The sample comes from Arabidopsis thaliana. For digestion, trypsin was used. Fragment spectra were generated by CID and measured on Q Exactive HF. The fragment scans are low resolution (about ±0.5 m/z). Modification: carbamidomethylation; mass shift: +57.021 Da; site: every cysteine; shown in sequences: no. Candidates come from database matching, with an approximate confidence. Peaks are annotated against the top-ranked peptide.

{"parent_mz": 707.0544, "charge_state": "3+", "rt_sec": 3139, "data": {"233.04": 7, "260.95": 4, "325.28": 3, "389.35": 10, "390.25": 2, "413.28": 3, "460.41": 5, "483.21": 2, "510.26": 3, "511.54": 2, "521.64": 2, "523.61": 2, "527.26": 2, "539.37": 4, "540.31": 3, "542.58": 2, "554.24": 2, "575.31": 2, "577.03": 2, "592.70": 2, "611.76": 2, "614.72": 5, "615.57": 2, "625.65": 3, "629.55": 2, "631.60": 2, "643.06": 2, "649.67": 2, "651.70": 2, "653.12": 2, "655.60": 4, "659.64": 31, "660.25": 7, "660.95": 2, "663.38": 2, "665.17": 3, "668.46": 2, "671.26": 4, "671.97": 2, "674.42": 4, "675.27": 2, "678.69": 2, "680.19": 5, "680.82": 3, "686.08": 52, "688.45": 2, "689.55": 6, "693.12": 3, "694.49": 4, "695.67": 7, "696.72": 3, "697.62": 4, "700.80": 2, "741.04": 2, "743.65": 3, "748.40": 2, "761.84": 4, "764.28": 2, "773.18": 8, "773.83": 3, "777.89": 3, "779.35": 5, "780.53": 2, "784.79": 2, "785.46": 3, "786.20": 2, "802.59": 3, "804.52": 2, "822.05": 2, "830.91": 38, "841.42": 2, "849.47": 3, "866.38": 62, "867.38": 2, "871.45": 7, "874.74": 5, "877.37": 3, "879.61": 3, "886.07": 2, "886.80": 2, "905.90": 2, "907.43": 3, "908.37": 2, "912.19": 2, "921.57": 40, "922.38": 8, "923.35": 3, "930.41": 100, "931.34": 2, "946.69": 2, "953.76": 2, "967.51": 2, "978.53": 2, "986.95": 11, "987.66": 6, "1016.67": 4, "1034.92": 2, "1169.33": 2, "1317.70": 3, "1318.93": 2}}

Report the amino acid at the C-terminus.
K (lysine).

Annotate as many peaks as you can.
659.64 → y12++
773.18 → y14++ +QV
830.91 → y15++ +D
866.38 → y16++ +A
930.41 → y17++ +Q
986.95 → y18++ +L
389.35 → b3 +M(ox)LQ
460.41 → b4 +A
802.59 → b7 +DQV
785.46 → b7-NH3
390.25 → b3 13C

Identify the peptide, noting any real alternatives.
M(ox)LQADQVPLAEKTAVLFTK (99%)

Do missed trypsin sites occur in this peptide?
1, namely after K12.